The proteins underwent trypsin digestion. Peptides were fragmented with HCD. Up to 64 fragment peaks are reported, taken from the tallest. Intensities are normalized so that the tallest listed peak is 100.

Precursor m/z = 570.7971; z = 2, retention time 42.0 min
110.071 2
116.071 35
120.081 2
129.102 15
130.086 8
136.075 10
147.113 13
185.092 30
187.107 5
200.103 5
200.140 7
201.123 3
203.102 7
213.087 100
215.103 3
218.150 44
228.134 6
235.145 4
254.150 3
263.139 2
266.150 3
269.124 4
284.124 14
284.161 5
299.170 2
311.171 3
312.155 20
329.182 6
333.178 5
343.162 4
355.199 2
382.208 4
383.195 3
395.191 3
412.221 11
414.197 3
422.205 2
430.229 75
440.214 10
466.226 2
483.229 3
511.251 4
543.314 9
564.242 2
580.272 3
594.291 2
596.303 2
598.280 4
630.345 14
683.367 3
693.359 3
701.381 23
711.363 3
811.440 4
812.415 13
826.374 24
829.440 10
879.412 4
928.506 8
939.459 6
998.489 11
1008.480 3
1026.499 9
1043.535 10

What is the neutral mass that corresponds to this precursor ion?
First m/z − 1.00728, then × 2: 1139.580 Da.

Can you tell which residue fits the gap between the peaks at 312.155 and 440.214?
The gap is 128.059, which matches glutamine (Q), residue mass 128.059.

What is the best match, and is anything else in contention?
PDVQASLPDAK
How sure: high, 99%
Alternatives: -

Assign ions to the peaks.
129.102 (y1-H2O) | 130.086 (y1-NH3) | 147.113 (y1) | 185.092 (a2) | 187.107 (internal-DV-CO) | 200.103 (internal-QA) | 200.140 (y2-H2O) | 201.123 (y2-NH3) | 213.087 (b2) | 215.103 (internal-DV) | 218.150 (y2) | 228.134 (internal-VQ) | 284.124 (internal-PDA) | 284.161 (a3) | 299.170 (internal-VQA) | 312.155 (b3) | 333.178 (y3) | 343.162 (internal-DVQ) | 412.221 (y4-H2O) | 414.197 (internal-DVQA) | 422.205 (b4-H2O) | 430.229 (y4) | 440.214 (b4) | 511.251 (b5) | 543.314 (y5) | 580.272 (b6-H2O) | 598.280 (b6) | 630.345 (y6) | 683.367 (y7-H2O) | 693.359 (b7-H2O) | 701.381 (y7) | 711.363 (b7) | 812.415 (y8-NH3) | 829.440 (y8) | 928.506 (y9) | 1043.535 (y10)

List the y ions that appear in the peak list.
y1, y2, y3, y4, y5, y6, y7, y8, y9 and y10.

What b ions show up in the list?
b2, b3, b4, b5, b6 and b7.

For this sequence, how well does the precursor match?
The mass error is -2.3 ppm, as the calculated m/z is 570.7984.